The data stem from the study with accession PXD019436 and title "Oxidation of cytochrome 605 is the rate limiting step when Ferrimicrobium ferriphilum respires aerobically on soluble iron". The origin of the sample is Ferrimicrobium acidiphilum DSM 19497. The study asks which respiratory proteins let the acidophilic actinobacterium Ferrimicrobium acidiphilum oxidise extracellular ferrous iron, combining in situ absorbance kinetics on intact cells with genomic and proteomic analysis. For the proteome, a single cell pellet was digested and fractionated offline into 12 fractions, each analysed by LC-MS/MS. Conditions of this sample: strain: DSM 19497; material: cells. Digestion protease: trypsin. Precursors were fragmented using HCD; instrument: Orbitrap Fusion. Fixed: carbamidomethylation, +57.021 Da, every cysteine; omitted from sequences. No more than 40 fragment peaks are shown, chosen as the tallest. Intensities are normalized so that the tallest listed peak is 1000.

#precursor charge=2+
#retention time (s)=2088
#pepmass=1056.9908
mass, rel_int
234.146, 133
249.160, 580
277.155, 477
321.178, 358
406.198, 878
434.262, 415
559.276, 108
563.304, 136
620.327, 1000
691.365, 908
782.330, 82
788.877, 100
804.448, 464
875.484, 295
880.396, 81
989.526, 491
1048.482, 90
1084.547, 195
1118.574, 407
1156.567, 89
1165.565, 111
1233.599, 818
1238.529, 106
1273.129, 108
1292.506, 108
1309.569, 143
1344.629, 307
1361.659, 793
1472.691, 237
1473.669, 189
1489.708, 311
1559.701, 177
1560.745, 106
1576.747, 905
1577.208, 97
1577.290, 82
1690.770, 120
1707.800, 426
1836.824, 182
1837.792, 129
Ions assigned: 234.15: y2+, 321.18: y3+, 434.26: y4+, 563.30: y5+, 620.33: y6+, 691.37: y7+, 804.45: y8+, 875.48: y9+, 989.53: y10+, 1118.57: y11+, 1233.60: y12+, 1361.66: y13+, 1489.71: y14+, 1576.75: y15+, 788.88: y15++, 1707.80: y16+, 1836.82: y17+, 277.16: b2+, 406.20: b3+, 880.40: b7+, 1344.63: y13-NH3+, 1472.69: y14-NH3+, 1690.77: y16-NH3+, 1292.51: b11-NH3+, 249.16: a2+, 1048.48: precursor-NH3++
Best match: YLEMSQQDENALAGQ(deam)LSSK
Confidence in the match: 99%
Modified residues: deamidation on Q15 | Monoisotopic mass: 2111.9681 Da | Matched intensity: 86% | Neutral mass: 2111.967 Da | Order taken from the database: Y1-L2, S18-K19